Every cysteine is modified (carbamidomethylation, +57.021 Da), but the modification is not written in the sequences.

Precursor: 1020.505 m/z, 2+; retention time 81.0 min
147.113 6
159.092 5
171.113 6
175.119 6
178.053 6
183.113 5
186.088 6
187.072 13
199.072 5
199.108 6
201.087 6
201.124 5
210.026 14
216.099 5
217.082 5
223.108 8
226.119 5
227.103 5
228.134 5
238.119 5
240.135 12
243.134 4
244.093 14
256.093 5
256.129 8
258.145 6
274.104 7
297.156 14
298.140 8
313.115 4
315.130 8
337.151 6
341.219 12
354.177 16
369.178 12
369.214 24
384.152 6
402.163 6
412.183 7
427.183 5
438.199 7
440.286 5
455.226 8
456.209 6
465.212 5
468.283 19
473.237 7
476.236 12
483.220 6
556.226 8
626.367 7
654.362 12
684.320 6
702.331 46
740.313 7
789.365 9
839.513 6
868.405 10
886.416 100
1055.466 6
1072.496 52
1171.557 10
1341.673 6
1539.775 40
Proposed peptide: AGGESVPTGLVWPSPEAEEK
Certainty: near certain, 99%
Alternative assignments: none close
Elemental formula: C90H138N22O32; Theoretical neutral mass: 2038.9848 Da; Matched intensity: 71%; Bond coverage: 12 of 19; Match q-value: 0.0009; Observed mass: 2038.995 Da; Stretches of unproven order: A1-G3, P7-T8, G9-L10, P15-E16, A17-E19
Fragment ions: 147.113 y1 | 476.236 y4 | 702.331 y6 | 789.365 y7 | 886.416 y8 | 1072.496 y9 | 1171.557 y10 | 1341.673 y12 | 1539.775 y14 | 186.088 b3 | 315.130 b4 | 402.163 b5 | 258.145 y2-H2O | 684.320 y6-H2O | 868.405 y8-H2O | 1055.466 y9-NH3 | 384.152 b5-H2O | 483.220 b6-H2O | 171.113 int GL | 187.072 int GE | 199.072 int ES-H2O | 199.108 int PT | 201.087 int EA | 217.082 int ES | 227.103 int PE | 238.119 int PTG-H2O | 244.093 int GGE | 256.093 int GES-H2O | 256.129 int PTG | 274.104 int GES | 298.140 int PEA | 369.214 int PTGL | 427.183 int PEAE | 468.283 int PTGLV | 556.226 int PEAEE | 654.362 int PTGLVW | 159.092 immonium W

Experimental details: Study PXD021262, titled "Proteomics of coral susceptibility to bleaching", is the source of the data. Sample conditions: organism: Montipora capitata; material: coral tissue and skeletal matrix. The proteins underwent trypsin digestion. Recorded with HCD fragmentation (instrument: Q Exactive).